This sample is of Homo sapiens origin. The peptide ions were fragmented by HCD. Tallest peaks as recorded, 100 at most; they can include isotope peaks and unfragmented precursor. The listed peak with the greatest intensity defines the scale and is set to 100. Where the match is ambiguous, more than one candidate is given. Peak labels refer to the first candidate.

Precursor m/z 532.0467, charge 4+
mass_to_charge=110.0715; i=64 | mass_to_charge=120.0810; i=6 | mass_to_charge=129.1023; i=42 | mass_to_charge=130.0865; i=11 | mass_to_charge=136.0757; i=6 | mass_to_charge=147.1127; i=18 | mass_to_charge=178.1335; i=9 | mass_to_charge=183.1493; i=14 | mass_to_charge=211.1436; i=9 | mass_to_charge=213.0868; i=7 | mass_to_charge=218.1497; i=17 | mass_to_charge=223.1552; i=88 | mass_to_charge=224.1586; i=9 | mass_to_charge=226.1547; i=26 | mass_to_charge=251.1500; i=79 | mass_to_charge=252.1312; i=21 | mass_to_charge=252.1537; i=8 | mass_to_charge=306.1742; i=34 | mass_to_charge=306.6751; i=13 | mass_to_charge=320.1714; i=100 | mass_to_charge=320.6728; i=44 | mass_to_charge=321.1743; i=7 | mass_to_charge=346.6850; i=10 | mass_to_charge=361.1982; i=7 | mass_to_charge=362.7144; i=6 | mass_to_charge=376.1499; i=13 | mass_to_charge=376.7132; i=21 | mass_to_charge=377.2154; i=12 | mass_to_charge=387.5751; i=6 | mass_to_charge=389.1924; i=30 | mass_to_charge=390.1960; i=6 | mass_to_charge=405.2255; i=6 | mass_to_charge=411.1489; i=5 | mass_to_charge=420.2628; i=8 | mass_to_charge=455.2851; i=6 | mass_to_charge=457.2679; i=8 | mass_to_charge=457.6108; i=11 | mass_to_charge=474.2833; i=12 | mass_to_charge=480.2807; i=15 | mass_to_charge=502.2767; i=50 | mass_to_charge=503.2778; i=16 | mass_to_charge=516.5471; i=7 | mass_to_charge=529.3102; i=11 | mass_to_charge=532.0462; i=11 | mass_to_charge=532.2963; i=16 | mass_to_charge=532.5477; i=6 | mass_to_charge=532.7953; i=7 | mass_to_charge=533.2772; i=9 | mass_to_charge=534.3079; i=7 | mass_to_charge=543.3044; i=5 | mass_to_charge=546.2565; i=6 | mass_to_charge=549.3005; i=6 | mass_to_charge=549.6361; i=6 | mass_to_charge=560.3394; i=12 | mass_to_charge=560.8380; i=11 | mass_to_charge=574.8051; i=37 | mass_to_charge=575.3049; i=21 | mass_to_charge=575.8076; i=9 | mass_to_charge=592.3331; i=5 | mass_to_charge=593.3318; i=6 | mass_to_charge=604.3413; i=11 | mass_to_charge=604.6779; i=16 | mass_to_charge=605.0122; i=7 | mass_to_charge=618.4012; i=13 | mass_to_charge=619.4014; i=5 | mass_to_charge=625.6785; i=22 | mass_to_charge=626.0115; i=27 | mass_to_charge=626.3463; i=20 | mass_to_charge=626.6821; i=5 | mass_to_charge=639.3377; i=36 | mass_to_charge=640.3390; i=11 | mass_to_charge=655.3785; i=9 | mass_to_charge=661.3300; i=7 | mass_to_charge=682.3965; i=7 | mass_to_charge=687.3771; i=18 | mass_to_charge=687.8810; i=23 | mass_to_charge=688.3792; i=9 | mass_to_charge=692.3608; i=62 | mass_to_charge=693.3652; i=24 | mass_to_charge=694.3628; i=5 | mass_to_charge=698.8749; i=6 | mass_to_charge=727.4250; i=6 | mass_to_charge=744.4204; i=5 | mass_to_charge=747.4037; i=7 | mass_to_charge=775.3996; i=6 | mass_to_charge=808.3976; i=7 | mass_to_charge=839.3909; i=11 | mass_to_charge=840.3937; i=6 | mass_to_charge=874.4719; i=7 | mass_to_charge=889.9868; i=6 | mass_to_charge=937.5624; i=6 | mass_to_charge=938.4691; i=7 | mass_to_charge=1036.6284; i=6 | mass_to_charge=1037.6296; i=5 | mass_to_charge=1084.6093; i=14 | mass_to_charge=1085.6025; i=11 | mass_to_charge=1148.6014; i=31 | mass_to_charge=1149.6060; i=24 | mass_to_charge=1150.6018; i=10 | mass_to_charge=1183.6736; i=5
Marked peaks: 147.1127 -> y(1), 218.1497 -> y(2), 480.2807 -> y(4), 692.3608 -> y(6), 346.6850 -> y(6)^2+, 839.3909 -> y(7), 938.4691 -> y(8), 1148.6014 -> y(10), 574.8051 -> y(10)^2+, 687.3771 -> y(12)^2+, 593.3318 -> y(16)^3+, 625.6785 -> y(17)^3+, 251.1500 -> b(2), 502.2767 -> b(5), 639.3377 -> b(6), 320.1714 -> b(6)^2+, 376.7132 -> b(7)^2+, 549.3005 -> b(15)^3+, 129.1023 -> y(1)-H2O, 130.0865 -> y(1)-NH3, 775.3996 -> y(7)-CH4SO, 874.4719 -> y(8)-CH4SO, 1084.6093 -> y(10)-CH4SO, 655.3785 -> y(12)-CH4SO^2+, 223.1552 -> a(2), 474.2833 -> a(5), 532.0462 -> precursor^4+, 183.1493 -> int IP-CO, 211.1436 -> int IP, 213.0868 -> int PD, 226.1547 -> int PK, 376.1499 -> int PDY, 389.1924 -> int PPGH, 405.2255 -> int PGHI, 546.2565 -> int PDYVA, 682.3965 -> int PKPIVM(ox), 110.0715 -> immonium H, 136.0757 -> immonium Y, 224.1586 -> a(2) M+1, 252.1537 -> b(2) M+1, 320.6728 -> b(6)^2+ M+1, 321.1743 -> b(6)^2+ M+2, 377.2154 -> b(7)^2+ M+1, 390.1960 -> int PPGH M+1, 503.2778 -> b(5) M+1, 532.2963 -> precursor^4+ M+1, 532.5477 -> precursor^4+ M+2, 532.7953 -> precursor^4+ M+3, 549.6361 -> b(15)^3+ M+1, 575.3049 -> y(10)^2+ M+1, 575.8076 -> y(10)^2+ M+2, 626.0115 -> y(17)^3+ M+1, 626.3463 -> y(17)^3+ M+2, 626.6821 -> y(17)^3+ M+3, 640.3390 -> b(6) M+1, 687.8810 -> y(12)^2+ M+1, 688.3792 -> y(12)^2+ M+2, 693.3652 -> y(6) M+1, 694.3628 -> y(6) M+2, 840.3937 -> y(7) M+1, 1149.6060 -> y(10) M+1, 1150.6018 -> y(10) M+2
Hits:
#1 HIPPGHIPKPIVM(ox)PDYVAK, probability 99%
Mods: oxidation on M13 | Formula: C100H157N25O24S | Monoisotopic mass: 2124.1554 Da | Precursor error: +1.1 ppm | Bonds covered: 12 of 18 | From protein: MARVEL domain-containing protein 2 (MARVELD2, Q8N4S9) | Protein positions: 427-445 | Taxon: Homo sapiens